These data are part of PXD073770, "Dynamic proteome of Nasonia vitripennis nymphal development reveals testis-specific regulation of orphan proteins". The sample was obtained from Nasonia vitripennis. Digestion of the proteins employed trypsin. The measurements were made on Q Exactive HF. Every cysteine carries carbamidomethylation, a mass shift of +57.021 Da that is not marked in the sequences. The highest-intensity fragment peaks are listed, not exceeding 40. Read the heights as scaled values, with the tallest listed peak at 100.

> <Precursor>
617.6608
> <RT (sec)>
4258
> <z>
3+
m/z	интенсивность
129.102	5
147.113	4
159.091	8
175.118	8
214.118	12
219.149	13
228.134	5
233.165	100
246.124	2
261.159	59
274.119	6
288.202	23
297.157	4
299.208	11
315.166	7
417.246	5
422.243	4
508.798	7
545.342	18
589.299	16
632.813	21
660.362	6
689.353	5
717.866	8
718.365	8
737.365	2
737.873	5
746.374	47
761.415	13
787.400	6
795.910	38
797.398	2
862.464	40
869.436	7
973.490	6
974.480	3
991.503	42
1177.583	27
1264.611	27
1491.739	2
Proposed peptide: LFVGGLSWETTDKELR
Certainty: near certain
Modifications: none
Mass error: +1.7 ppm
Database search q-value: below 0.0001
Organism: Nasonia vitripennis
Order taken from the database: none
Peak annotations: 159.091 (immonium W), 175.118 (y(1)), 214.118 (int(VGG)), 228.134 (int(GGL)), 233.165 (a(2)), 246.124 (int(SW-CO)), 261.159 (b(2)), 274.119 (int(SW)), 288.202 (y(2)), 315.166 (int(GGLS)), 417.246 (b(4)), 545.342 (y(4)), 589.299 (y(9)++), 632.813 (y(10)++), 660.362 (y(5)), 689.353 (y(11)++), 717.866 (b(13)++), 718.365 (b(13)++ M+1), 737.365 (y(13)-H2O++), 746.374 (y(13)++), 761.415 (y(6)), 787.400 (y(14)-NH3++), 795.910 (y(14)++), 862.464 (y(7)), 869.436 (y(15)++), 973.490 (y(8)-H2O), 974.480 (y(8)-NH3), 991.503 (y(8)), 1177.583 (y(9)), 1264.611 (y(10)), 1491.739 (y(13))